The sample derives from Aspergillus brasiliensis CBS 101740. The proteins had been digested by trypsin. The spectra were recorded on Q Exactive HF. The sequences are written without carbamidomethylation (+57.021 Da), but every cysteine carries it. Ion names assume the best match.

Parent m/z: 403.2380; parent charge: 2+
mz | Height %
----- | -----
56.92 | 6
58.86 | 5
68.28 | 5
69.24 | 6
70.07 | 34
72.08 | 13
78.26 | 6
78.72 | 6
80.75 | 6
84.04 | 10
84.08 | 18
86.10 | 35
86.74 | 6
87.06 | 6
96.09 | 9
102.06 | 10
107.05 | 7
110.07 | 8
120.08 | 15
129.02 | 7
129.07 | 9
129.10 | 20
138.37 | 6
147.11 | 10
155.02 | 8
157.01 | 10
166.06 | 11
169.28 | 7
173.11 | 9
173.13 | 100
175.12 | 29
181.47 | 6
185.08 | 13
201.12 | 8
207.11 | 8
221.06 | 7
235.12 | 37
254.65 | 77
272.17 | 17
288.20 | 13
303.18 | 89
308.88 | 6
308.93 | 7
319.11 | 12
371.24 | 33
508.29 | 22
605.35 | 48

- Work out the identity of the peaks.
  70.07 → immonium P
72.08 → immonium V
86.10 → immonium L/I
110.07 → immonium H
173.13 → a2
175.12 → y1
201.12 → b2
235.12 → internal PH
254.65 → y4 2+
272.17 → y2
303.18 → y5 2+
371.24 → y3
508.29 → y4
605.35 → y5

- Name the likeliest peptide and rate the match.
  SIPHVPR (98%)

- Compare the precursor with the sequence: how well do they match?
  Theoretical m/z 403.2376; mass error +1.0 ppm.

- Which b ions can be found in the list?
  b2.

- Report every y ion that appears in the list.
  y1, y2, y3, y4 and y5.